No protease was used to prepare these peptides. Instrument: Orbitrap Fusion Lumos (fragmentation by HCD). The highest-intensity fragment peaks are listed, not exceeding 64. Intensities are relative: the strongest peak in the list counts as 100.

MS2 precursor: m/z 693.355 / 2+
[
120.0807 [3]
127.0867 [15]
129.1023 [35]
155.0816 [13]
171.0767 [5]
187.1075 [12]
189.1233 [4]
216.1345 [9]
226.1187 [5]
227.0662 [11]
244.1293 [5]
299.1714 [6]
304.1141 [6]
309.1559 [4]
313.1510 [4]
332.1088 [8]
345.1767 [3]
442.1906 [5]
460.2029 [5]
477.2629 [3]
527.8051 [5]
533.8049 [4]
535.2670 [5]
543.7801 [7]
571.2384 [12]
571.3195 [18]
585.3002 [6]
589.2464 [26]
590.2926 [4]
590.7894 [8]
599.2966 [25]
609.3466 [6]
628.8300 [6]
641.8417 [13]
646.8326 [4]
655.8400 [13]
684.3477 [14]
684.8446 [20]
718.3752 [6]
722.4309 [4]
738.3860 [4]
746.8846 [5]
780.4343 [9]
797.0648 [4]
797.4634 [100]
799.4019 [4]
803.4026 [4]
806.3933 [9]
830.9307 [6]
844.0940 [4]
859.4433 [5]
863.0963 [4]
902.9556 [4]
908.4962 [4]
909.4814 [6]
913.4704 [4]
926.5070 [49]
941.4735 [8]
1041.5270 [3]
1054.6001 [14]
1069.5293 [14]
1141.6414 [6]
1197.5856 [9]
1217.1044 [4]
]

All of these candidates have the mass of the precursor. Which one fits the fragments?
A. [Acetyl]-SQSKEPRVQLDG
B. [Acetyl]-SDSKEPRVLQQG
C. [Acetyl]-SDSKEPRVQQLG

C fits best.

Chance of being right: 0.99
Assignments: 189.1233 = y2, 216.1345 = internal-SK, 227.0662 = b2-H2O, 299.1714 = y3-H2O, 304.1141 = a3, 332.1088 = b3, 345.1767 = internal-SKE, 442.1906 = b4-H2O, 460.2029 = b4, 527.8051 = y9^2+, 535.2670 = b9^2+, 571.2384 = b5-H2O, 571.3195 = y10^2+, 589.2464 = b5, 590.2926 = b10-H2O^2+, 590.7894 = b10-NH3^2+, 599.2966 = b10^2+, 609.3466 = internal-PRVQQ, 628.8300 = y11^2+, 646.8326 = b11-H2O^2+, 655.8400 = b11^2+, 684.3477 = p-H2O^2+, 684.8446 = p-NH3^2+, 722.4309 = internal-PRVQQL, 780.4343 = y7-NH3, 797.4634 = y7, 908.4962 = y8-H2O, 909.4814 = y8-NH3, 913.4704 = a8, 926.5070 = y8, 941.4735 = b8, 1041.5270 = a9, 1054.6001 = y9, 1069.5293 = b9, 1141.6414 = y10, 1197.5856 = b10